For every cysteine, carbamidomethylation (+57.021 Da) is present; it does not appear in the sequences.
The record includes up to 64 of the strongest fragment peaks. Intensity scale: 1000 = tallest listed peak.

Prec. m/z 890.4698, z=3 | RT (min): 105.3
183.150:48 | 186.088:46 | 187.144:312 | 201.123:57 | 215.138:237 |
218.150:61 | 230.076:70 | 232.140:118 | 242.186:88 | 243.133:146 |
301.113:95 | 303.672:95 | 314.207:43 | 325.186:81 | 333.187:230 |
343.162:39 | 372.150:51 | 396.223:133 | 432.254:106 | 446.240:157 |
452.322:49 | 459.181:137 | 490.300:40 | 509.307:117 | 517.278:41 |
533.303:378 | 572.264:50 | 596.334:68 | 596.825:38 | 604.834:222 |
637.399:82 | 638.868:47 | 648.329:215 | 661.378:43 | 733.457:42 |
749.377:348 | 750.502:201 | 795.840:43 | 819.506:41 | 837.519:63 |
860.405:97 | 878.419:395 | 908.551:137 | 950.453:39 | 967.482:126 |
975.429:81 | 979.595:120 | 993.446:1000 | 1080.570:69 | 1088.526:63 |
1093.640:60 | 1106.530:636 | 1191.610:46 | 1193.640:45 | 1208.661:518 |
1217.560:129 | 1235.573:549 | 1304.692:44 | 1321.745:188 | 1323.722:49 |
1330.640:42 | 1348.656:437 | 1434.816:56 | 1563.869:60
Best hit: KLPINAISAANDILEIDETDTVTGR - 0.99
Chemical formula: C114H193N31O42
Mass error: -1.6 ppm
Bonds covered: 19 of 24
Source protein: Glucose-1-phosphate adenylyltransferase subunit GlgD (glgD, A0AAX1K3I5)
Location: 153-177
Measured neutral mass: 2668.388 Da
Annotation:
- 232.140: y2
- 333.187: y3
- 432.254: y4
- 533.303: y5
- 648.329: y6
- 749.377: y7
- 878.419: y8
- 993.446: y9
- 1106.530: y10
- 1235.573: y11
- 1348.656: y12
- 242.186: b2
- 452.322: b4
- 637.399: b6
- 837.519: b8
- 908.551: b9
- 979.595: b10
- 490.300: b10++
- 1093.640: b11
- 1208.661: b12
- 604.834: b12++
- 1321.745: b13
- 661.378: b13++
- 1434.816: b14
- 1563.869: b15
- 860.405: y8-H2O
- 975.429: y9-H2O
- 1088.526: y10-H2O
- 1217.560: y11-H2O
- 1330.640: y12-H2O
- 218.150: b4-NH3++
- 733.457: b7-NH3
- 819.506: b8-H2O
- 186.088: int(NA)
- 201.123: int(IS)
- 215.138: int(LE-CO)
- 230.076: int(ND)
- 243.133: int(LE)
- 301.113: int(AND)
- 325.186: int(PIN)
- 343.162: int(NDI)
- 372.150: int(AAND)
- 396.223: int(PINA)
- 509.307: int(PINAI)

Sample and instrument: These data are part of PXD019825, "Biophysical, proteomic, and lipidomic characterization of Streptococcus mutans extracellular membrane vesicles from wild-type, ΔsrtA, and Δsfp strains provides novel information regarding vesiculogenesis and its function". Source species: Streptococcus mutans serotype C. Enzymatic digestion was performed using trypsin. Instrument: Q Exactive HF.